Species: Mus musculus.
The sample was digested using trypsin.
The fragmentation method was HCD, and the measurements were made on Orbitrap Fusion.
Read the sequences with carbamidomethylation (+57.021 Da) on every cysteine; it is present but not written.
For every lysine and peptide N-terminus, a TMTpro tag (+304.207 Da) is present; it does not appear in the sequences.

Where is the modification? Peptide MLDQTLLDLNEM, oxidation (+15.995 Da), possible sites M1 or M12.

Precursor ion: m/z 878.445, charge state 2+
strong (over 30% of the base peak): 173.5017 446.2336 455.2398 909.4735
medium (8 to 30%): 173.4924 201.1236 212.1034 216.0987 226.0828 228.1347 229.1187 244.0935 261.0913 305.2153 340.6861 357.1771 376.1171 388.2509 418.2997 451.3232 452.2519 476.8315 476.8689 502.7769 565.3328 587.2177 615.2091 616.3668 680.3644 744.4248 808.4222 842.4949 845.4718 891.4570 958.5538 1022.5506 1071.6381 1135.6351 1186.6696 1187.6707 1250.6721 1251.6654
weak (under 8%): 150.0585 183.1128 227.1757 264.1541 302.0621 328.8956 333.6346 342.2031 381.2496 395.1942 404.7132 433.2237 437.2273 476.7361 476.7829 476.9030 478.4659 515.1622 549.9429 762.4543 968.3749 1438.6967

It is on M1, making the peptide M(ox)LDQTLLDLNEM. b3 at 680.3644, b4 at 808.4222 and b5 at 909.4735 can be explained by M1 but not by M12.

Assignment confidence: confident
Fragment assignments:
m/z 909.4735: b5
m/z 808.4222: b4
m/z 680.3644: b3
m/z 891.4570: b5-H2O
m/z 261.0913: y2-H2O
m/z 845.4718: b5-CH4SO
m/z 452.2519: b1
m/z 616.3668: b3-CH4SO
m/z 1187.6707: b8-CH4SO+i
m/z 1022.5506: b6
m/z 565.3328: b2
m/z 1186.6696: b8-CH4SO
m/z 1251.6654: b8+i
m/z 744.4248: b4-CH4SO
m/z 1250.6721: b8
m/z 958.5538: b6-CH4SO
m/z 1071.6381: b7-CH4SO
m/z 376.1171: y3-NH3
m/z 305.2153: intact tag
m/z 1135.6351: b7
m/z 357.1771: LDQ internal
m/z 342.2031: LLD internal
m/z 150.0585: y1